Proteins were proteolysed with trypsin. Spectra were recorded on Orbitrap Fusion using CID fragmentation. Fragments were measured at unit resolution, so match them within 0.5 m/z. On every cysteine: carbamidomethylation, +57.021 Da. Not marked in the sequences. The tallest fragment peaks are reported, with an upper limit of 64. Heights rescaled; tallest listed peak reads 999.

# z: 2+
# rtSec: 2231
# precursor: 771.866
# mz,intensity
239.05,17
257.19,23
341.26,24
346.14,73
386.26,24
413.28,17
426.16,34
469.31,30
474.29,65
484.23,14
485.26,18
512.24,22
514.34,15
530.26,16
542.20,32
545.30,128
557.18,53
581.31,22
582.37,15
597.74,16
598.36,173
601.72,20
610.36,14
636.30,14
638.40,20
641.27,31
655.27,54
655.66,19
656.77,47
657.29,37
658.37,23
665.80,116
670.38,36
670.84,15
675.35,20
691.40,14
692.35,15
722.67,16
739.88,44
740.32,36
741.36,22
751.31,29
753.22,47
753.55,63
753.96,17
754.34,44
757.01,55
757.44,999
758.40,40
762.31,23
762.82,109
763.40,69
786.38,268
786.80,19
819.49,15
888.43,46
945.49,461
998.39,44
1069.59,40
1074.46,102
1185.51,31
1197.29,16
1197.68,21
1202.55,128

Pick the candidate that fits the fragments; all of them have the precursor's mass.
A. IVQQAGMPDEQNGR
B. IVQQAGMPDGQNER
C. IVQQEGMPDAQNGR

Candidate C.

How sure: firm, 99%
Matched peaks: 341.26: b(3) | 346.14: y(3) | 469.31: b(4) | 474.29: y(4) | 545.30: y(5) | 581.31: b(5)-NH3 | 598.36: b(5) | 655.27: b(6) | 665.80: y(12)^2+ | 740.32: y(7)-NH3 | 741.36: y(7)-NH3 iso1 | 757.44: y(7) | 762.82: precursor-H2O^2+ | 786.38: b(7) | 888.43: y(8) | 945.49: y(9) | 998.39: b(9) | 1069.59: b(10) | 1074.46: y(10) | 1185.51: y(11)-NH3 | 1197.68: b(11) | 1202.55: y(11)